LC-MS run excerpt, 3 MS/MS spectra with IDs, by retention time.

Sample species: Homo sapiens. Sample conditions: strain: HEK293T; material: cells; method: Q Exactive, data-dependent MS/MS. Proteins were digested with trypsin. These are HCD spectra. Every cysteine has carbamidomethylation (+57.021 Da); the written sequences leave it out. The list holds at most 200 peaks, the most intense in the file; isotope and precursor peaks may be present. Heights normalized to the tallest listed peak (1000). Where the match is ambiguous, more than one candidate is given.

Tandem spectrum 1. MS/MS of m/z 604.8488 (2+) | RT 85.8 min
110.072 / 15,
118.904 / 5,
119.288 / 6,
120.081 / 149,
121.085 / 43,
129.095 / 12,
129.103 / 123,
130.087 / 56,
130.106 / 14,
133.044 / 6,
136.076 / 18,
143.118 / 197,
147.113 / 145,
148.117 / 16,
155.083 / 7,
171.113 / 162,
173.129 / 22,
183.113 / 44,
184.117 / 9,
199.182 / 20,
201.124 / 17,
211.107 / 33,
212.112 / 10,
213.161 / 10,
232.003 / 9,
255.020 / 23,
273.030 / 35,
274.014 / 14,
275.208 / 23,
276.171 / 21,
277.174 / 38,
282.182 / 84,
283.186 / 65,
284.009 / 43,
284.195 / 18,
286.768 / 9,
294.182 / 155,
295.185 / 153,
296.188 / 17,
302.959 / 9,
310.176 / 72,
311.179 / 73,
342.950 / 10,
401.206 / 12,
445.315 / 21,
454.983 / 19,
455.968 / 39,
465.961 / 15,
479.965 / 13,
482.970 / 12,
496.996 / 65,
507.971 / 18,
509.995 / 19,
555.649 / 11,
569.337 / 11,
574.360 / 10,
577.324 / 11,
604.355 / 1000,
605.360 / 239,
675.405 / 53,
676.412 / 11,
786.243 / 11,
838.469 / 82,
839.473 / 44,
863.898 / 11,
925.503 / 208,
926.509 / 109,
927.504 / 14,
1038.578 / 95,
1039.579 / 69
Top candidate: AVISYTEGLKK
Confidence: near certain, 99%
Also possible: none
Assigned peaks: 129.10 = y1-H2O+, 130.09 = y1-NH3+, 130.11 = y1-H2O+ isotope, 136.08 = Y immonium, 143.12 = a2+, 147.11 = y1+, 148.12 = y1+ isotope, 171.11 = b2+, 173.13 = internal IS-CO, 183.11 = internal IS-H2O, 184.12 = internal IS-H2O isotope, 201.12 = internal IS, 213.16 = internal VI, 275.21 = y2+, 284.20 = b3+, 401.21 = internal TEGL, 445.32 = y4+, 569.34 = y10++, 574.36 = y5+, 675.41 = y6+, 676.41 = y6+ isotope, 838.47 = y7+, 839.47 = y7+ isotope, 925.50 = y8+, 926.51 = y8+ isotope, 1038.58 = y9+, 1039.58 = y9+ isotope

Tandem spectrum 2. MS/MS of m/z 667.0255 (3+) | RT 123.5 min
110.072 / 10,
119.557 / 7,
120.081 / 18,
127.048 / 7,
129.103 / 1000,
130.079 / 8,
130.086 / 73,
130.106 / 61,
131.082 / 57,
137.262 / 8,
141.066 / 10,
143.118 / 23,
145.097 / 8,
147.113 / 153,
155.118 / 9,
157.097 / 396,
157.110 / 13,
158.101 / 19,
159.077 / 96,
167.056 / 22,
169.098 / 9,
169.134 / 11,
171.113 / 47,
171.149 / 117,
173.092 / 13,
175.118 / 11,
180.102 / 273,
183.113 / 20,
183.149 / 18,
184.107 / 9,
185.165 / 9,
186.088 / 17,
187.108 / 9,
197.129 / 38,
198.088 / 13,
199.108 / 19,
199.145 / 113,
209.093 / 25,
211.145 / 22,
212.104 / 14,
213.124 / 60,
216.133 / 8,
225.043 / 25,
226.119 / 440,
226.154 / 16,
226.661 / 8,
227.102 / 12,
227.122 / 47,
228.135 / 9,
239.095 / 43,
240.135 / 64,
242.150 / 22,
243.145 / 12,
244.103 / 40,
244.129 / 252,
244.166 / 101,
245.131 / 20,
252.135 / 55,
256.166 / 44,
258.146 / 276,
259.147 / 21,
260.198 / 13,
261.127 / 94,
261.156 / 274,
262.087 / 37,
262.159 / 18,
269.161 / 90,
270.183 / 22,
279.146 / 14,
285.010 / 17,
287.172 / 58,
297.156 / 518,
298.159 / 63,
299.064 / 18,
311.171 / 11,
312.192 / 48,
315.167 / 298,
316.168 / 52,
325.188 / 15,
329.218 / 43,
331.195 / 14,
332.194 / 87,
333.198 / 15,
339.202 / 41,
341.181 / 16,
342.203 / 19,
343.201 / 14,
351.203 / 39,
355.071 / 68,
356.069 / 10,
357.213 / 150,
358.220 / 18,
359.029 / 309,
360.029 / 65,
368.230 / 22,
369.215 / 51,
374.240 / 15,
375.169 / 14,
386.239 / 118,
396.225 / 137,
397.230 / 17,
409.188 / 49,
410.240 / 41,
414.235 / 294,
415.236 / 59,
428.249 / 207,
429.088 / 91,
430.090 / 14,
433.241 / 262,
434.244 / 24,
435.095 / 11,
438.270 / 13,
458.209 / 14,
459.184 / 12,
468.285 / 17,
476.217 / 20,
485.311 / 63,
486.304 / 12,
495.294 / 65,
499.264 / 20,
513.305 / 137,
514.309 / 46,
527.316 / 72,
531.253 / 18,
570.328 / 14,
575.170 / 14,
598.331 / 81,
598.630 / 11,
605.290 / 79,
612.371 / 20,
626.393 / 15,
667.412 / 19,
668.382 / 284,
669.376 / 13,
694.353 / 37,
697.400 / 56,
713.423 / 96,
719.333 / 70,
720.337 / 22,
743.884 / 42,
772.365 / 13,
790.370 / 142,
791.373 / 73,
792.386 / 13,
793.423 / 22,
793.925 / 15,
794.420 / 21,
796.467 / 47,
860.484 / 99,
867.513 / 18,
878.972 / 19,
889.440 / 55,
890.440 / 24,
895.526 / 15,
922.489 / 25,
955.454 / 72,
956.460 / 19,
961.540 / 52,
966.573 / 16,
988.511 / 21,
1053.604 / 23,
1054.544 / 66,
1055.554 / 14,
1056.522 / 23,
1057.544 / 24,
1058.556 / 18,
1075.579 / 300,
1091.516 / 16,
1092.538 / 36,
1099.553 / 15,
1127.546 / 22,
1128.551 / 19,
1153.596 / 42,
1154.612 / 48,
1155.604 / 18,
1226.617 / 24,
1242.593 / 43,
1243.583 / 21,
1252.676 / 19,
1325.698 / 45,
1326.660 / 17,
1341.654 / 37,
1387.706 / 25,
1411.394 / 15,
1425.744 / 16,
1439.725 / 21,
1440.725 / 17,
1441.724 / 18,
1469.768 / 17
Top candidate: GVSAVVVGADRVVANGDTANK
Confidence: near certain, 99%
Also possible: none
Assigned peaks: 129.10 = a2+, 130.09 = y1-NH3+, 130.11 = a2+ isotope, 131.08 = y2++, 141.07 = internal SA-H2O, 143.12 = internal AV-CO, 145.10 = internal TA-CO, 147.11 = y1+, 157.10 = b2+, 158.10 = b2+ isotope, 159.08 = internal SA, 169.10 = internal VS-H2O, 171.11 = internal AV, 171.15 = internal VV-CO, 173.09 = internal TA, 186.09 = internal AN, 187.11 = internal VS, 199.15 = internal VV, 216.13 = a3+, 226.12 = b3-H2O+, 228.14 = internal VGA, 240.14 = internal VSA-H2O, 243.15 = y2-H2O+, 244.13 = b3+, 245.13 = b3+ isotope, 256.17 = internal VVG, 258.15 = internal VSA, 259.15 = internal VSA isotope, 261.16 = y2+, 262.16 = y2+ isotope, 270.18 = internal AVV, 287.17 = a4+, 297.16 = b4-H2O+, 298.16 = b4-H2O+ isotope, 315.17 = b4+, 316.17 = b4+ isotope, 332.19 = y3+, 333.20 = y3+ isotope, 357.21 = internal VSAV, 358.22 = internal VSAV isotope, 386.24 = a5+, 396.23 = b5-H2O+, 397.23 = b5-H2O+ isotope, 414.24 = b5+, 415.24 = b5+ isotope, 433.24 = y4+, 434.24 = y4+ isotope, 485.31 = a6+, 495.29 = b6-H2O+, 513.31 = b6+, 514.31 = b6+ isotope, 605.29 = y6+, 612.37 = b7+, 694.35 = y14++, 719.33 = y7+, 720.34 = y7+ isotope, 743.88 = y15++, 772.37 = y8-H2O+, 790.37 = y8+, 791.37 = y8+ isotope, 793.42 = y16++, 793.93 = y16++ isotope, 794.42 = y16++ 2nd isotope, 889.44 = y9+, 890.44 = y9+ isotope, 988.51 = y10+, 1387.71 = y14+

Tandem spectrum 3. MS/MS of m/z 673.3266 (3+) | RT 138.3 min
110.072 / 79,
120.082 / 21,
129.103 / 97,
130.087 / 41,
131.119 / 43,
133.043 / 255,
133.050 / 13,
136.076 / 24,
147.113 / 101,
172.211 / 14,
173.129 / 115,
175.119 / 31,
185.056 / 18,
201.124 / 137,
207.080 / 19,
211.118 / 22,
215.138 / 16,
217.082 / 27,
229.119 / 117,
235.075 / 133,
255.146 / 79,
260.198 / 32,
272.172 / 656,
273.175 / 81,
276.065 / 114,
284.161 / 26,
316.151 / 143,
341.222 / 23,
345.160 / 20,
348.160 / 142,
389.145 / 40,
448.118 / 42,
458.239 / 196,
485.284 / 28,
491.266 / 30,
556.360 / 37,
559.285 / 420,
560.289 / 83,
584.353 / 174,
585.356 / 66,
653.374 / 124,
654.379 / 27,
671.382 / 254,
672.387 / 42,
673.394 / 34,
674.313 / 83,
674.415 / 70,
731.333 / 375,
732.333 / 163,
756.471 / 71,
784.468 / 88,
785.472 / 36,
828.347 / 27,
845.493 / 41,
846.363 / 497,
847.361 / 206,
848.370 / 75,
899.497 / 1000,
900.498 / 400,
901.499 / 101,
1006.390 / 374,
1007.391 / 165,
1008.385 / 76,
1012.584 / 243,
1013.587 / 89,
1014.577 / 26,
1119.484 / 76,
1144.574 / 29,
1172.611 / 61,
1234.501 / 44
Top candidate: ARLGSVSLDLCDGDTGEPR
Confidence: near certain, 99%
Also possible: none
Assigned peaks: 133.04 = C(cam) immonium, 173.13 = internal SL-CO, 175.12 = y1+, 201.12 = internal SL, 211.12 = b2-NH3+, 217.08 = internal DT, 229.12 = internal LD, 255.15 = y2-NH3+, 272.17 = y2+, 273.18 = y2+ isotope, 276.07 = internal CD, 316.15 = internal SLD, 448.12 = internal CDGD, 458.24 = y4+, 485.28 = b5+, 556.36 = a6+, 559.29 = y5+, 560.29 = y5+ isotope, 584.35 = b6+, 585.36 = b6+ isotope, 653.37 = b7-H2O+, 654.38 = b7-H2O+ isotope, 671.38 = b7+, 672.39 = b7+ isotope, 673.39 = b7+ 2nd isotope, 731.33 = y7+, 732.33 = y7+ isotope, 756.47 = a8+, 784.47 = b8+, 785.47 = b8+ isotope, 828.35 = y8-H2O+, 846.36 = y8+, 847.36 = y8+ isotope, 848.37 = y8+ 2nd isotope, 899.50 = b9+, 900.50 = b9+ isotope, 901.50 = b9+ 2nd isotope, 1006.39 = y9+, 1007.39 = y9+ isotope, 1012.58 = b10+, 1013.59 = b10+ isotope, 1119.48 = y10+, 1172.61 = b11+, 1234.50 = y11+